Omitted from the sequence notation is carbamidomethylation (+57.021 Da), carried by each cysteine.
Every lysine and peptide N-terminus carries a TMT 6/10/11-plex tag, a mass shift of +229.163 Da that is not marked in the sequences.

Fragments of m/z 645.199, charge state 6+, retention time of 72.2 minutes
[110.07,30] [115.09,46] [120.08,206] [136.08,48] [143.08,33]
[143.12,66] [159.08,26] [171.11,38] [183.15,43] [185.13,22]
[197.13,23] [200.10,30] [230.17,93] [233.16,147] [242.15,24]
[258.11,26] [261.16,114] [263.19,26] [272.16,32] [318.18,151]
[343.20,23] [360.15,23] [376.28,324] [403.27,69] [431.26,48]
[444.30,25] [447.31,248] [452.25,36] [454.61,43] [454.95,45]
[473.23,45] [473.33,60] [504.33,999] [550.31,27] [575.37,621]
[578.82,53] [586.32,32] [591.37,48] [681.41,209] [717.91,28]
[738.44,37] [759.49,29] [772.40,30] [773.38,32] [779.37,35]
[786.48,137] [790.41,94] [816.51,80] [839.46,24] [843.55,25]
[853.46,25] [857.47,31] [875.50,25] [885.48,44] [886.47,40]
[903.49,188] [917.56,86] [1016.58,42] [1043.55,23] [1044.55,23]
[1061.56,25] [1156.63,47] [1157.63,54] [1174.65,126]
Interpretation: LTFFN(+0.98)STLNTSGLVAQGEALPIPGAHRPGLVTK
Match probability: 80%
Next best: LTFFNSTLN(+0.98)TSGLVAQGEALPIPGAHRPGLVTK - 5%
Source protein: Cytosolic 10-formyltetrahydrofolate dehydrogenase (Aldh1l1, Q8R0Y6)
Protein's organism: Mus musculus
Marked peaks for the leading candidate:
mz,ion
376.28,y_1
681.41,y_11^2+
120.08,immonium F
786.48,y_13^2+
230.17,whole tag
591.37,b_3
454.95,y_11^3+ M+1
454.61,y_11^3+
738.44,b_4
110.07,immonium H
258.11,GEA internal
843.55,y_6
444.30,b_2
853.46,b_5
360.15,NTSG internal

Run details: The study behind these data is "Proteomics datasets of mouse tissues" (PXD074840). Sample origin: Mus musculus. Conditions of this sample: strain: C57BL/6N; sex: male and female mixed in TMT set. Proteins were cut into peptides with trypsin. Instrument used: Orbitrap Exploris 240. Fragmentation used: HCD.